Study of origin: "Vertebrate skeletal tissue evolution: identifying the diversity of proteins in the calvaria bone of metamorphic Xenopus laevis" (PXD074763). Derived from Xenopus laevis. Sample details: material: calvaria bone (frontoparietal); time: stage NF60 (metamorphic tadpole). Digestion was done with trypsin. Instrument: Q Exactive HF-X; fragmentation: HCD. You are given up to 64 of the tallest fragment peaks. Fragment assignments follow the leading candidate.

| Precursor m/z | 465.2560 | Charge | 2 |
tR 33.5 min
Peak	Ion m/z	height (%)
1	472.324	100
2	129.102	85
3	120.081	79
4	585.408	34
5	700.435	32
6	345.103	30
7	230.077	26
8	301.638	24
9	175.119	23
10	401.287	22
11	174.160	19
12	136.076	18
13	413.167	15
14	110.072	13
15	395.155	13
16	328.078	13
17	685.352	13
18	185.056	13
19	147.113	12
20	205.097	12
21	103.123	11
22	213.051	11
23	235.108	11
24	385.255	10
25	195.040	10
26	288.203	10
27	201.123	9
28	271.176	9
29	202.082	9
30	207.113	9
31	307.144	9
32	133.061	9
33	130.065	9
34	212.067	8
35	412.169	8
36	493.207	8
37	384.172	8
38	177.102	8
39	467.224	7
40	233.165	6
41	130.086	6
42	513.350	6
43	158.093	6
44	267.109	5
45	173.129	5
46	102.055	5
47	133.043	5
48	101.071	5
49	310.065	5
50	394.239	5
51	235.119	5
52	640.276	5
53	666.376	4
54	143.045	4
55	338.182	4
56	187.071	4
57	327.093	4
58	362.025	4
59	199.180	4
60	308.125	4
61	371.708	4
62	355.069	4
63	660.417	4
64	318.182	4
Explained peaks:
158.09	y1-NH3
175.12	y1
202.08	a2
212.07	b2-H2O
213.05	b2-NH3
230.08	b2
271.18	y2-NH3
288.20	y2
327.09	b3-H2O
328.08	b3-NH3
345.10	b3
401.29	y3
472.32	y4
585.41	y5
700.44	y6
Sequence: DNDIALLR (99%)
Chemical formula: C39H68N12O14; Precursor error: -0.4 ppm; Matched intensity: 38%; Bonds covered: 6 of 7; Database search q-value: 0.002; Neutral mass: 928.497 Da; Cleavage: one end was not made by the enzyme; Residues the ladder does not order: D1-N2